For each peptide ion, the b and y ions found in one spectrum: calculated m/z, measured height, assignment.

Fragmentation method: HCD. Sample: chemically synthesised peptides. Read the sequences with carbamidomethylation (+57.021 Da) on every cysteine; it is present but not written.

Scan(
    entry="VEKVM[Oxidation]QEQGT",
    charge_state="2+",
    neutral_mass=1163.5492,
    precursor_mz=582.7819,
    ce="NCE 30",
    peaks={120.066: (460, "y1"), 177.087: (710, "y2"), 229.118: (1000, "b2"), 305.146: (303, "y3"), 357.213: (342, "b3"), 430.713: (526, "b7++"), 456.282: (434, "b4"), 494.742: (355, "b8++"), 523.253: (197, "b9++"), 603.317: (460, "b5"), 731.376: (447, "b6"), 860.418: (566, "b7"), 936.445: (579, "y8"), 988.477: (395, "b8")}
)

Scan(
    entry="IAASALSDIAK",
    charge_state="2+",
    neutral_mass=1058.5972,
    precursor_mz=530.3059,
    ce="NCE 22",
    peaks={147.113: (30, "y1"), 185.128: (750, "b2"), 218.150: (30, "y2"), 256.166: (220, "b3"), 331.234: (10, "y3"), 343.198: (100, "b4"), 402.727: (10, "y8++"), 414.235: (120, "b5"), 438.245: (130, "y9++"), 446.261: (40, "y4"), 473.764: (30, "y10++"), 527.319: (60, "b6"), 533.293: (180, "y5"), 646.377: (290, "y6"), 717.414: (230, "y7"), 729.378: (20, "b8"), 804.446: (390, "y8"), 875.483: (1000, "y9"), 913.499: (10, "b10"), 946.520: (280, "y10")}
)

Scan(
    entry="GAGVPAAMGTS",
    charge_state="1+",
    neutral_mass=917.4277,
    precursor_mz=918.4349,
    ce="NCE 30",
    peaks={186.087: (90, "b3"), 264.119: (40, "y3"), 285.156: (100, "b4"), 382.208: (30, "b5"), 395.159: (50, "y4"), 453.246: (100, "b6"), 466.197: (90, "y5"), 524.283: (160, "b7"), 634.286: (1000, "y7"), 655.323: (120, "b8"), 712.345: (20, "b9")}
)

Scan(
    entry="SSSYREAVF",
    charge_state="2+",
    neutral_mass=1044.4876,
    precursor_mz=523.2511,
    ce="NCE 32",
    peaks={166.086: (1000, "y1"), 175.071: (180, "b2"), 265.155: (100, "y2"), 355.659: (30, "b6++"), 391.177: (50, "b7++"), 581.268: (50, "b5"), 621.336: (50, "y5"), 710.310: (90, "b6"), 781.348: (590, "b7"), 784.399: (90, "y6"), 871.431: (340, "y7"), 880.416: (480, "b8"), 958.463: (40, "y8")}
)